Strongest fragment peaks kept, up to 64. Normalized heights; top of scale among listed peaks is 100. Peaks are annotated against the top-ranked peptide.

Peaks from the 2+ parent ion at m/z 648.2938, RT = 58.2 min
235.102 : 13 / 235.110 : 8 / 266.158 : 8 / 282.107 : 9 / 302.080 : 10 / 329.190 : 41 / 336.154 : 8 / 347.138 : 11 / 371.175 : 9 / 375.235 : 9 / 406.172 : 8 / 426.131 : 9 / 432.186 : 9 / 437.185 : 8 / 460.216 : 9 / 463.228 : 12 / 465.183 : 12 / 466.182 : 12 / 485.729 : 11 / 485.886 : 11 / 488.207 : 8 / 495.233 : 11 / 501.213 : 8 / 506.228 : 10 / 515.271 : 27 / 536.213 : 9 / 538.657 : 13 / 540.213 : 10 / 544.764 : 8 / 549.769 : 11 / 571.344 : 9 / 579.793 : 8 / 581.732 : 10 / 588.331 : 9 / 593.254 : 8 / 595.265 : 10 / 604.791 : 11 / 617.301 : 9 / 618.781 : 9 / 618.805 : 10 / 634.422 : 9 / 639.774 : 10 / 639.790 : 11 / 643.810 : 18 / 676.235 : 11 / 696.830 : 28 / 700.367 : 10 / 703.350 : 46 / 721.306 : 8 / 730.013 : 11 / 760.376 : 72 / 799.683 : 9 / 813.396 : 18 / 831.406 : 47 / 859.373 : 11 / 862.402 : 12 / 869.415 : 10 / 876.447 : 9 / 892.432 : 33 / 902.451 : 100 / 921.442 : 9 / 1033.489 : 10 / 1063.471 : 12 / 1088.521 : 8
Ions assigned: 902.451 [y9], 760.376 [y7], 831.406 [y8], 703.350 [y6], 329.190 [y3], 515.271 [y4], 813.396 [y8-H2O], 465.183 [b4], 639.790 [prec-NH3²⁺], 1033.489 [y10], 536.213 [b5], 432.186 [GSTW internal], 437.185 [a4], 235.110 [a2]
Rank 1: DFMAAGSTWPGR
Match probability: 99%
Other candidates: none found
Theoretical neutral mass: 1294.5765 Da; Precursor error: -2.6 ppm; Backbone bonds with an ion: 7 of 11; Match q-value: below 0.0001

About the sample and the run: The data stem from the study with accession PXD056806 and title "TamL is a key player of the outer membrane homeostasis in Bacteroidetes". Sample origin: Flavobacterium johnsoniae. Sample conditions: medium: CYE medium. Cleaved with trypsin. Recorded on timsTOF Pro.